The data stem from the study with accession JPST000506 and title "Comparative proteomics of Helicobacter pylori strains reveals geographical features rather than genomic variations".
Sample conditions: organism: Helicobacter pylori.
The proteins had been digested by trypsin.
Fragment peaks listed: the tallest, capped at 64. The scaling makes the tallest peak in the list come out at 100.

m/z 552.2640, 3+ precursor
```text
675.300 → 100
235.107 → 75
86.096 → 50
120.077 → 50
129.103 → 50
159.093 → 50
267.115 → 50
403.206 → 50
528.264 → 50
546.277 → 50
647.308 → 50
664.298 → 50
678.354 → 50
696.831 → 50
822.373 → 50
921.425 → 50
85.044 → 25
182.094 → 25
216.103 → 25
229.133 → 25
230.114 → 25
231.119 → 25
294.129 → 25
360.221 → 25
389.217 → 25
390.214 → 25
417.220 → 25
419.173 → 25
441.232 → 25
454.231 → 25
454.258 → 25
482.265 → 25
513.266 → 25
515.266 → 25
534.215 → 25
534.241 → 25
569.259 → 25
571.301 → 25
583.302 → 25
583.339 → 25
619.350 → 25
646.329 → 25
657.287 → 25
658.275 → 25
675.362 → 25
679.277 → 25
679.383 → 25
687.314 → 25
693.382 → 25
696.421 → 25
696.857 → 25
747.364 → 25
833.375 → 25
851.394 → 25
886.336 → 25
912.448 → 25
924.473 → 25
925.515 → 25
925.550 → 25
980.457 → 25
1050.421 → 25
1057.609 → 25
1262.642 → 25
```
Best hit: DFDRIWFEENQR
Estimated probability: 0.99
Mods: none
Elemental formula: C74H103N21O23
Theoretical neutral mass: 1653.7536 Da
Intensity explained: 30%
Bond coverage: 6 of 11
Neutral mass: 1653.770 Da
Assignments:
* 417.220 = y3 +NQR
* 675.300 = y5 +EE
* 822.373 = y6 +F
* 696.831 = y10²⁺
* 534.241 = b4
* 647.308 = b5 +I
* 833.375 = b6 +W
* 980.457 = b7 +F
* 657.287 = y5-H2O
* 658.275 = y5-NH3
* 235.107 = a2
* 86.096 = immonium L/I
* 120.077 = immonium F
* 159.093 = immonium W